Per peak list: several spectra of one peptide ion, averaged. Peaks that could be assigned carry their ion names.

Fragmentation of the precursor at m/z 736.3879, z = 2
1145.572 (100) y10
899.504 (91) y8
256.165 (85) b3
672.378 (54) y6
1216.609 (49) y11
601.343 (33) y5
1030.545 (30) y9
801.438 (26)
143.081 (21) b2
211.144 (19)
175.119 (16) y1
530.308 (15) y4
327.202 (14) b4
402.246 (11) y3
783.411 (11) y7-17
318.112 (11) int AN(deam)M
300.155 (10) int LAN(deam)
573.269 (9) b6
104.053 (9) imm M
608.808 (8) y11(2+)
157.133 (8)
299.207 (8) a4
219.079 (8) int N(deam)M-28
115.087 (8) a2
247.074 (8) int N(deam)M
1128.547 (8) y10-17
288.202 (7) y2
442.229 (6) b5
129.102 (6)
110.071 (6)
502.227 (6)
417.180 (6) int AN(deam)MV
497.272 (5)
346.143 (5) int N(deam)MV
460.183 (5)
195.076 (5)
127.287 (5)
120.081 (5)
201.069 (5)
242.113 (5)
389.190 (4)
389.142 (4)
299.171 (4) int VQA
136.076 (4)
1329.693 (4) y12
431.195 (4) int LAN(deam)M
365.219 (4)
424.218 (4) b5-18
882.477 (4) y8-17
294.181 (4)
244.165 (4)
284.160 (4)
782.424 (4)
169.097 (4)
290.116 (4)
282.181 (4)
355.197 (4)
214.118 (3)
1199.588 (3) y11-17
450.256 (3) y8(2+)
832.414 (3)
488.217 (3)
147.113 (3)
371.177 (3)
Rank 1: AALAN(deam)MVQAAQNLR [0.99]
Intensity explained: 80%; Cleavages seen: 11 of 13; Protein match: 5-methyltetrahydropteroyltriglutamate--homocysteine methyltransferase (metE, P25665); Organism: Escherichia coli; Residues the ladder does not order: V7-Q8

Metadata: Biological source: Escherichia coli. Precursor fragmentation: HCD.